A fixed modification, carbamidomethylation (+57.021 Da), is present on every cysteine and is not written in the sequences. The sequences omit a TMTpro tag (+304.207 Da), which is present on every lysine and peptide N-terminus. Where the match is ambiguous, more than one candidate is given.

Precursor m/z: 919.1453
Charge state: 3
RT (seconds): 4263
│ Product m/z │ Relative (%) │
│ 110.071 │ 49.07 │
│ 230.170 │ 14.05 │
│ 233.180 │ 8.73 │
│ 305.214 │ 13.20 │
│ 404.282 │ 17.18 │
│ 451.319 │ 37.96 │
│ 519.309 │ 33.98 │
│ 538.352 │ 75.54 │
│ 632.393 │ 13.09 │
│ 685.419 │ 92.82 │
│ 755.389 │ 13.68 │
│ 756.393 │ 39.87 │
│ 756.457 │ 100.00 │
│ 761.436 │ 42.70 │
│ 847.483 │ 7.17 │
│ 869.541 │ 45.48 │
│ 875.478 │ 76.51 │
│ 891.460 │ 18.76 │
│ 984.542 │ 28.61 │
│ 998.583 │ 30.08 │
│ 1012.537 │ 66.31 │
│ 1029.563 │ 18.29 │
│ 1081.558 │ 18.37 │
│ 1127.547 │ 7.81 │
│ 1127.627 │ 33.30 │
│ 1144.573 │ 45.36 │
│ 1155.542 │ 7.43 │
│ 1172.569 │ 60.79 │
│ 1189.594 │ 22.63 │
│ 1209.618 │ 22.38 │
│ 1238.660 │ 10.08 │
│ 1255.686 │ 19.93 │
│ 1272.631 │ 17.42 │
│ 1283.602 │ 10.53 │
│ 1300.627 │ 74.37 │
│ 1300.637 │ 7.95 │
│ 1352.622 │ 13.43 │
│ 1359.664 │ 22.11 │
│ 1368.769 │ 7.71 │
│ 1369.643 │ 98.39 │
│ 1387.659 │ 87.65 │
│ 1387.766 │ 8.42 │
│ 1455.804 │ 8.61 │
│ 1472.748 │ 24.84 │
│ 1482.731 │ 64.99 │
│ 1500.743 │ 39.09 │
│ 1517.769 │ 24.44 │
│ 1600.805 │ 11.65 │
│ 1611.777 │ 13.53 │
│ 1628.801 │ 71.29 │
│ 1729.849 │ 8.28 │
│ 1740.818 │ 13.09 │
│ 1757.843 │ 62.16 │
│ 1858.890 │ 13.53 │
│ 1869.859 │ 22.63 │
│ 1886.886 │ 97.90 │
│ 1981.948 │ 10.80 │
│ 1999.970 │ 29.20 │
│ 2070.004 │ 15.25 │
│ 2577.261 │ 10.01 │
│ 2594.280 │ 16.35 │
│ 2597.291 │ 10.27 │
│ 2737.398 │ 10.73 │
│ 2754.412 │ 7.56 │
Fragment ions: 451.319 (y1) | 538.352 (y2) | 685.419 (y3) | 756.457 (y4) | 869.541 (y5) | 998.583 (y6) | 1127.627 (y7) | 1255.686 (y8) | 1368.769 (y9) | 1455.804 (y10) | 404.282 (b1) | 519.309 (b2) | 632.393 (b3) | 761.436 (b4) | 875.478 (b5) | 1012.537 (b6) | 1172.569 (b7) | 1300.627 (b8) | 1387.659 (b9) | 1500.743 (b10) | 1628.801 (b11) | 1757.843 (b12) | 1886.886 (b13) | 1999.970 (b14) | 1238.660 (y8-NH3) | 1155.542 (b7-NH3) | 1283.602 (b8-NH3) | 1369.643 (b9-H2O) | 1482.731 (b10-H2O) | 1611.777 (b11-NH3) | 1740.818 (b12-NH3) | 1869.859 (b13-NH3) | 1981.948 (b14-H2O) | 847.483 (a5) | 984.542 (a6) | 1144.573 (a7) | 1272.631 (a8) | 1359.664 (a9) | 1472.748 (a10) | 1600.805 (a11) | 1729.849 (a12) | 1858.890 (a13) | 110.071 (Imm-H) | 305.214 (intact tag)
First choice: VDLENHCQSLQEELAFSK (0.99)
PTMs: only the fixed ones
Monoisotopic mass: 2754.4144 Da
Bonds covered: 17 of 17
Protein match: Lamin B2 (Lmnb2, D3ZLC1)
Stretches of unproven order: none

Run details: Sample species: Rattus norvegicus. Digestion enzyme: trypsin. Analysis was carried out on Q Exactive HF.